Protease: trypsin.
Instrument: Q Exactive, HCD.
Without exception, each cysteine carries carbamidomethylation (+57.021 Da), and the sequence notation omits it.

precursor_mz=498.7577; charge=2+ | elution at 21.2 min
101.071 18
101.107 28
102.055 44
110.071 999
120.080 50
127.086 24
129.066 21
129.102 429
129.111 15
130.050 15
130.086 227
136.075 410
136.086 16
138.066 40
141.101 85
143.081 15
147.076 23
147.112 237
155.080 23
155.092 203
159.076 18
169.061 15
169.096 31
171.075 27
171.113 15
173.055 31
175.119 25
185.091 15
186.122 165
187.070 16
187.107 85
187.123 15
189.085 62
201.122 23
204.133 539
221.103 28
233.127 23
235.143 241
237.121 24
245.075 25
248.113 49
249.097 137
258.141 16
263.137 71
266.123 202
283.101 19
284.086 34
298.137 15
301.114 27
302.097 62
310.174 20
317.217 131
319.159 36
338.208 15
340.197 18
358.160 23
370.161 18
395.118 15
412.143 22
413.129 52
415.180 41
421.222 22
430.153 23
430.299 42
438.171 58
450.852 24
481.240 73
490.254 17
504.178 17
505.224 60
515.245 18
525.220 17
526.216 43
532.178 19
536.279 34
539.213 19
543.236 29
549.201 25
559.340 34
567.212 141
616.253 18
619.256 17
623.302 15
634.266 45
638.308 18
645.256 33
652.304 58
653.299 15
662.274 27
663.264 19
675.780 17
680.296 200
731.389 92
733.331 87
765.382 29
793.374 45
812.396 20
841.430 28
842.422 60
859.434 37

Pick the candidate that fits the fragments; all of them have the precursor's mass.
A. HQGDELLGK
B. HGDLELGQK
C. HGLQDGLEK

Option A. Looking at matched b and y ions, we get 11 for A, 1 for B and 1 for C.

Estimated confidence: 99%
Ion assignments:
* 147.11 = y1
* 204.13 = y2
* 317.22 = y3
* 430.30 = y4
* 559.34 = y5
* 731.39 = y7
* 266.12 = b2
* 438.17 = b4
* 567.21 = b5
* 680.30 = b6
* 793.37 = b7
* 129.10 = y1-H2O
* 130.09 = y1-NH3
* 186.12 = y2-H2O
* 187.11 = y2-NH3
* 841.43 = y8-H2O
* 842.42 = y8-NH3
* 421.22 = y8-H2O(2+)
* 248.11 = b2-H2O
* 249.10 = b2-NH3
* 549.20 = b5-H2O
* 663.26 = b6-NH3
* 652.30 = a6
* 765.38 = a7
* 171.11 = int. LG
* 173.06 = int. GD
* 245.08 = int. DE
* 284.09 = int. GDE-H2O
* 301.11 = int. QGD
* 302.10 = int. GDE
* 358.16 = int. DEL
* 415.18 = int. GDEL
* 430.15 = int. QGDE
* 101.07 = immonium Q
* 101.11 = immonium K
* 102.06 = immonium E
* 110.07 = immonium H